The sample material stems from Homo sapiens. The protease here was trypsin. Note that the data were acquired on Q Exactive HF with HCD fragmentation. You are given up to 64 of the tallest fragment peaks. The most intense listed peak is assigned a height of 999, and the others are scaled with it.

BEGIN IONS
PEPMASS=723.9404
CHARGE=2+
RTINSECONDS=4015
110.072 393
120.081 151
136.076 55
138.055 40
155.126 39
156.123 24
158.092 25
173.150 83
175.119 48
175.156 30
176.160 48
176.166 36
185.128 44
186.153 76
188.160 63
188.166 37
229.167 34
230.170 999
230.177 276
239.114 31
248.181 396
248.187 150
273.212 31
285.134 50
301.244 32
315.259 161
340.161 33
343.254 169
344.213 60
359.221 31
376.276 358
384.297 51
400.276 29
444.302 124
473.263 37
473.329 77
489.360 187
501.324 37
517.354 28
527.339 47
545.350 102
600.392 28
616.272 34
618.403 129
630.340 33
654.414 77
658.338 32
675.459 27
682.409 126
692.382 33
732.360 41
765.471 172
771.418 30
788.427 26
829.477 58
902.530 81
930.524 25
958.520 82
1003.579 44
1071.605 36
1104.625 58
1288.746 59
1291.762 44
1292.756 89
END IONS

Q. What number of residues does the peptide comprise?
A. Residue count: 8.

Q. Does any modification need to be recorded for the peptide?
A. Yes, the peptide bears a TMT 6/10/11-plex tag on the N-terminus and a TMT 6/10/11-plex tag on K8.

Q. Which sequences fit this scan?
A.
1) (tmt)-ITTHFELK(tmt), firm

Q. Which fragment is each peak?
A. [(110.072, "immonium H"), (120.081, "immonium F"), (230.170, "whole tag"), (239.114, "int(TH)"), (285.134, "int(HF)"), (315.259, "a1"), (340.161, "int(TTH)"), (343.254, "b1"), (376.276, "y1"), (444.302, "b2"), (489.360, "y2"), (517.354, "a3"), (527.339, "b3-H2O"), (545.350, "b3"), (600.392, "y3-H2O"), (618.403, "y3"), (654.414, "a4"), (682.409, "b4"), (765.471, "y4"), (829.477, "b5"), (902.530, "y5"), (930.524, "a6"), (958.520, "b6"), (1003.579, "y6"), (1071.605, "b7"), (1104.625, "y7")]

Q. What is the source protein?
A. GTP:AMP phosphotransferase AK3, mitochondrial (AK3, Q9UIJ7), residues 27 to 34.